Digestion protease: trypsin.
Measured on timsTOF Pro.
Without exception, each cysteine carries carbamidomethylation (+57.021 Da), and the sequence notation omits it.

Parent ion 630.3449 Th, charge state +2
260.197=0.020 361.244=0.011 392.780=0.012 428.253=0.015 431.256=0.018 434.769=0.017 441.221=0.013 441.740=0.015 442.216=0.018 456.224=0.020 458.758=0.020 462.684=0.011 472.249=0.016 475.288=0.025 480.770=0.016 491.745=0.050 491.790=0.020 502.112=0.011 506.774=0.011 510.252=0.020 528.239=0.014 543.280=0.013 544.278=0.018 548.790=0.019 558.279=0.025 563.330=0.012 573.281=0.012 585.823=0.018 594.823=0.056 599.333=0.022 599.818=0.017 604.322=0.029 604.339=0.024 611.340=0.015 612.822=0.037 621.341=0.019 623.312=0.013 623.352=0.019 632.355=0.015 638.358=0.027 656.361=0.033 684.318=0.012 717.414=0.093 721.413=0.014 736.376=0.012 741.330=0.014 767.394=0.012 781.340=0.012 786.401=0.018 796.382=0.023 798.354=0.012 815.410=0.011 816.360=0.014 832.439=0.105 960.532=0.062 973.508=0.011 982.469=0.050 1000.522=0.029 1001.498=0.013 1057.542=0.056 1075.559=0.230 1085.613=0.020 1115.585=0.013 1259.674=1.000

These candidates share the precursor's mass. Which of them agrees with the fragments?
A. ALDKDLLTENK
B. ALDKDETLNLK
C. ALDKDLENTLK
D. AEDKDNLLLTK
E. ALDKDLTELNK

Option C, ALDKDLENTLK.

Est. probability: 99%
Ions assigned:
- y2, 260.197
- y3, 361.244
- b4, 428.253
- b8-H2O^2+, 441.221
- y8-NH3^2+, 472.249
- y4, 475.288
- y8^2+, 480.770
- b9-H2O^2+, 491.745
- b5, 543.280
- y10-H2O^2+, 585.823
- y10^2+, 594.823
- y5, 604.322
- prec-H2O^2+, 621.341
- b6-H2O, 638.358
- b6, 656.361
- y6, 717.414
- b7-H2O, 767.394
- y7-NH3, 815.410
- y7, 832.439
- y8, 960.532
- b9-H2O, 982.469
- y9-H2O, 1057.542
- y9, 1075.559
- prec, 1259.674